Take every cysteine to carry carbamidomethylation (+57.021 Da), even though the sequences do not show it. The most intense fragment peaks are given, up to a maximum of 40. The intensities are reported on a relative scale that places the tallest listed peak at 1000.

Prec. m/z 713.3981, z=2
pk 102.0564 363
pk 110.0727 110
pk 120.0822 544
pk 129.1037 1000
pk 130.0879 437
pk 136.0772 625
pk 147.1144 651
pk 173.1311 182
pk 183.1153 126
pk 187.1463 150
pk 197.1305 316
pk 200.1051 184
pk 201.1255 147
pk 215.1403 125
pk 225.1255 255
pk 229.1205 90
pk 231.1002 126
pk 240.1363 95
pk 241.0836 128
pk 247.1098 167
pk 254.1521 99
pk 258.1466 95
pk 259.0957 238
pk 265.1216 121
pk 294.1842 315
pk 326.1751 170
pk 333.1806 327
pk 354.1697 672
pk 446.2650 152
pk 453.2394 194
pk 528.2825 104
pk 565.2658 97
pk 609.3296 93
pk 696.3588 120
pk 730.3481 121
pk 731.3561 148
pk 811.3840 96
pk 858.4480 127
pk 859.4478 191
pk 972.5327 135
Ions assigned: -
Ranked matches: unassigned
Precursor neutral mass: 1424.782 Da

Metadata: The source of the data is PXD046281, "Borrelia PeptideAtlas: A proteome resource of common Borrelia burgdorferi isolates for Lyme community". The sample originates from Borreliella burgdorferi. Sample details: strain: B31; time: stationary phase; method: Q Exactive.